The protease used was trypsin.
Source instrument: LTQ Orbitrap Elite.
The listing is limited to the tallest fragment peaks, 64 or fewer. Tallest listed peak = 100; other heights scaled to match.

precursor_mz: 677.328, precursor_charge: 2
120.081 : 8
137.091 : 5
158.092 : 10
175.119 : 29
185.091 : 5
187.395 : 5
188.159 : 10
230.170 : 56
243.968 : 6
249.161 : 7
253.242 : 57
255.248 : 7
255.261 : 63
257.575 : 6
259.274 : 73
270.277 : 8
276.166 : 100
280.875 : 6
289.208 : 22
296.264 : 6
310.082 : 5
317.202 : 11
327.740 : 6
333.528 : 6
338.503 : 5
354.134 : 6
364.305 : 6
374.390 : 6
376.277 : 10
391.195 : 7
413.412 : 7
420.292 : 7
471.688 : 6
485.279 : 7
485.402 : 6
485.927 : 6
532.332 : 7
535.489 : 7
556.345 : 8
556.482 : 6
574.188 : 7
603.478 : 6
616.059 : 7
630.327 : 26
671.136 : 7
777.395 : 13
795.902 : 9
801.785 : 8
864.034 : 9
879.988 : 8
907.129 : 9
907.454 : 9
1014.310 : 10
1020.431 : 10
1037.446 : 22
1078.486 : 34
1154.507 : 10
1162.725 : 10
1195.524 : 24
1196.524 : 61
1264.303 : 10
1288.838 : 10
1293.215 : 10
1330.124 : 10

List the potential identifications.
(tmt)-SPSEFADDTR (99%)

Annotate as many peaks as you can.
imm F = 120.081; y1-NH3 = 158.092; y1 = 175.119; cleaved tag = 230.170; y2 = 276.166; a1 = 289.208; b1 = 317.202; y3 = 391.195; b4 = 630.327; b5 = 777.395; y9-NH3 = 1020.431; y9 = 1037.446; b8 = 1078.486